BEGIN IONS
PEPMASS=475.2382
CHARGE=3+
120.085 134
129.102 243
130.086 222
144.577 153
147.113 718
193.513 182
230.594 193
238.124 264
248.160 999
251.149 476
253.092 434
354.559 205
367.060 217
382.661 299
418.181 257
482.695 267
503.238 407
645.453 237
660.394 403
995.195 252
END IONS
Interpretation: LHDHM[+15.9949]NAEIVTK
Estimated probability: 99%
Could also be: none in contention
PTMs: oxidation on M5
Mass error: +0.2 ppm
Intensity explained: 72%
Bonds covered: 7 of 11
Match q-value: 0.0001
Stretches of unproven order: L1-H2, D3-H4, M5-N6, I9-V10
Ion assignments: 129.102 y1-H2O | 130.086 y1-NH3 | 147.113 y1 | 248.160 y2 | 251.149 b2 | 253.092 int. HD | 382.661 b6(2+) | 418.181 b7(2+) | 482.695 b8(2+) | 503.238 b4 | 660.394 y6

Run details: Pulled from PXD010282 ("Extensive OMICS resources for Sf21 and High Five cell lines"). The study covers Spodoptera frugiperda and Trichoplusia ni. Conditions of this sample: strain: High Five; material: cells; extract: tryptic peptides, high pH reversed-phase prefractionated; method: MaxQuant Andromeda peak list, HCD FTMS. The sample was digested using trypsin. The peak lists were processed by MaxQuant, which moves fragments of known charge to their 1+ m/z.